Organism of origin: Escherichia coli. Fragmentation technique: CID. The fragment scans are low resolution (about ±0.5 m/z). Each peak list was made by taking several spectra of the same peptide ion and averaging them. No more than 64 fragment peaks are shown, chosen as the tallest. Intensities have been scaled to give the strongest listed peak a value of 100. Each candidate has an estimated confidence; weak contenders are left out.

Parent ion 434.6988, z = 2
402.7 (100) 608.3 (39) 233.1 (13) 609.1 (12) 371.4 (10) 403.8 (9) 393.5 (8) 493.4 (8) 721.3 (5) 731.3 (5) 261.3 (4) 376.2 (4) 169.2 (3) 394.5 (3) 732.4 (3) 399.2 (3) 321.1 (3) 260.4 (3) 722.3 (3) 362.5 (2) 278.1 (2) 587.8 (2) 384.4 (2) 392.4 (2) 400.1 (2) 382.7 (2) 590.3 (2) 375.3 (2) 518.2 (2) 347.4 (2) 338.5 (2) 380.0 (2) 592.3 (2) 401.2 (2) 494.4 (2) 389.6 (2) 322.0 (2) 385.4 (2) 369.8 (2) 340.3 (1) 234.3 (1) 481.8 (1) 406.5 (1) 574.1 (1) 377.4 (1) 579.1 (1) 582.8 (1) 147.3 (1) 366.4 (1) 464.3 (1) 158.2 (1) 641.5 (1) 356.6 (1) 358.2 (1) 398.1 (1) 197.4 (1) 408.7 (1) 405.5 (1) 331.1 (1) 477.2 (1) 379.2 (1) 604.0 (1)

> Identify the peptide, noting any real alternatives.
M[Oxidation]LDTNMK
Estimated probability: 0.99

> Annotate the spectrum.
a2+ at 233.1; y2+ at 278.1; y3-NH3+ at 375.3; b3+ at 376.2; b3+ isotope at 377.4; y3+ at 392.4; y4+ at 493.4; y4+ isotope at 494.4; y5-H2O+ at 590.3; y5+ at 608.3; y6+ at 721.3

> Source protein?
Alkyl hydroperoxide reductase subunit F (ahpF, P35340), residues 1 to 7.